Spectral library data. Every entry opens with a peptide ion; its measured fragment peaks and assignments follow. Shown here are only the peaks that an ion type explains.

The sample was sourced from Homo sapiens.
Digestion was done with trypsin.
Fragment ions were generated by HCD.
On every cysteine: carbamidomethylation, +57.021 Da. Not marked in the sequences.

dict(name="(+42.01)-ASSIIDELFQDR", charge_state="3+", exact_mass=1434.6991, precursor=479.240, data={101.071: (31, "imm Q"), 102.055: (187, "imm E"), 112.087: (35, "imm R-17"), 120.081: (999, "imm F"), 158.093: (54, "y1-17"), 173.129: (51, "int SI-28"), 175.120: (528, "y1"), 183.076: (126, "b2-18"), 201.124: (52, "int SI"), 217.082: (42, "int DE-28"), 227.176: (57, "int II"), 229.119: (50, "int ID"), 245.077: (134, "int DE"), 270.109: (575, "b3-18"), 273.120: (41, "y2-17"), 276.134: (62, "int FQ"), 283.138: (36, "y4^2+"), 288.119: (140, "b3"), 290.147: (122, "y2"), 373.209: (58, "a4"), 383.193: (346, "b4-18"), 401.202: (155, "b4"), 418.204: (339, "y3"), 565.274: (852, "y4"), 678.361: (167, "y5"), 807.404: (55, "y6"), 922.436: (43, "y7")})
Assignment confidence: 99%

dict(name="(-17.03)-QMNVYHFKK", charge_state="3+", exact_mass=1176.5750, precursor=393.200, data={110.072: (718, "imm H"), 120.081: (129, "imm F"), 129.102: (999, "y1-18"), 130.086: (320, "y1-17"), 136.076: (748, "imm Y"), 147.113: (296, "y1"), 215.085: (263, "a2"), 243.079: (187, "b2"), 257.197: (115, "y2-18"), 275.208: (120, "y2"), 280.171: (177, "y4^2+"), 329.125: (55, "a3"), 357.121: (327, "b3"), 361.703: (212, "y5^2+"), 387.198: (38, "precursor-18^3+"), 400.198: (100, "int VYH"), 404.266: (80, "y3-18"), 411.238: (109, "y6^2+"), 413.229: (161, "int HFK"), 422.276: (297, "y3"), 448.198: (240, "int YHF"), 459.745: (286, "y7-17^2+"), 468.260: (73, "y7^2+"), 514.242: (38, "int NVYH"), 525.264: (80, "y8-17^2+"), 541.328: (107, "y4-18"), 559.336: (335, "y4"), 576.296: (58, "int YHFK"), 722.398: (282, "y5"), 821.465: (49, "y6")})
Assignment confidence: 99%

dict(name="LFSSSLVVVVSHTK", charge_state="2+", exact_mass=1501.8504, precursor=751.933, data={110.072: (90, "imm H"), 120.081: (999, "imm F"), 129.102: (77, "y1-18"), 147.113: (51, "y1"), 171.149: (38, "int VV-28"), 173.129: (46, "int SL-28"), 199.144: (44, "int VV"), 201.124: (68, "int SL"), 207.113: (45, "int FS-28"), 213.160: (36, "int LV"), 225.098: (189, "int SH"), 233.165: (908, "a2"), 235.108: (130, "int FS"), 239.114: (106, "int HT"), 248.161: (156, "y2"), 261.160: (377, "b2"), 270.145: (111, "int SSL-18"), 282.181: (71, "int SLV-18"), 288.153: (51, "int SSL"), 300.192: (49, "int SLV"), 306.156: (34, "int VSH-18"), 308.135: (43, "int SHT-18"), 312.229: (36, "int LVV"), 324.166: (36, "int VSH"), 326.146: (97, "int SHT"), 330.182: (135, "b3-18"), 348.193: (105, "b3"), 367.207: (140, "y3-18"), 375.186: (69, "int SSSL"), 385.217: (197, "y3"), 387.224: (46, "int SSLV"), 399.259: (39, "int SLVV"), 417.212: (54, "b4-18"), 423.237: (37, "int VVSH"), 454.242: (143, "y4-18"), 472.252: (502, "y4"), 504.245: (46, "b5-18"), 553.310: (97, "y5-18"), 571.321: (430, "y5"), 617.328: (40, "b6-18"), 635.343: (33, "b6"), 652.377: (110, "y6-18"), 670.388: (479, "y6"), 716.402: (36, "b7-18"), 769.457: (767, "y7"), 850.515: (135, "y8-18"), 868.525: (605, "y8"), 981.608: (245, "y9"), 1050.624: (39, "y10-18"), 1068.641: (194, "y10"), 1155.670: (145, "y11"), 1224.698: (89, "y12-18"), 1242.707: (434, "y12")})
Assignment confidence: 99%

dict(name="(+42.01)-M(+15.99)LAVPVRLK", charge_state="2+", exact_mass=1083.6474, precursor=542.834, data={129.103: (40, "y1-18"), 147.113: (10, "y1"), 157.135: (53, "int LA-28"), 162.059: (55, "a1"), 169.135: (16, "int VP-28"), 185.130: (102, "int LA"), 190.054: (764, "b1"), 197.130: (13, "int VP"), 239.140: (77, "b2-64"), 275.144: (53, "a2"), 284.198: (29, "int LAV"), 303.139: (689, "b2"), 306.716: (36, "y5^2+"), 310.178: (127, "b3-64"), 346.179: (12, "a3"), 353.232: (59, "int PVR"), 374.177: (464, "b3"), 416.301: (16, "y3"), 452.302: (14, "int VPVR"), 515.370: (13, "y4"), 595.400: (72, "y5-17"), 612.423: (999, "y5"), 694.470: (34, "y6-17"), 711.491: (363, "y6"), 782.531: (238, "y7"), 895.615: (135, "y8")})
Assignment confidence: 99%

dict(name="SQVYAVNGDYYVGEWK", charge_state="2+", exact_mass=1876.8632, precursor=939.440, data={101.072: (60, "imm Q"), 129.102: (132, "y1-18"), 130.086: (79, "y1-17"), 136.076: (200, "imm Y"), 147.113: (90, "y1"), 159.092: (109, "imm W"), 188.103: (21, "a2"), 198.088: (40, "b2-18"), 199.071: (83, "b2-17"), 200.140: (23, "int QV-28"), 207.113: (44, "int YA-28"), 216.098: (999, "b2"), 228.134: (26, "int QV"), 235.108: (79, "int YA"), 235.144: (81, "int VY-28"), 263.139: (112, "int VY"), 287.098: (31, "int NGD"), 297.156: (44, "b3-18"), 298.136: (27, "b3-17"), 315.166: (289, "b3"), 327.133: (32, "int YY"), 333.192: (212, "y2"), 336.120: (28, "int GDY"), 444.228: (53, "y3-18"), 445.209: (27, "y3-17"), 460.220: (27, "b4-18"), 462.233: (25, "y3"), 478.233: (34, "b4"), 519.257: (229, "y4"), 531.262: (28, "b5-18"), 549.274: (49, "b5"), 618.326: (136, "y5"), 648.337: (49, "b6"), 781.391: (75, "y6"), 944.454: (84, "y7"), 1059.477: (25, "y8"), 1116.501: (64, "y9"), 1213.526: (23, "y10-17"), 1230.545: (77, "y10"), 1329.607: (40, "y11"), 1400.660: (30, "y12"), 1563.708: (23, "y13")})
Assignment confidence: 99%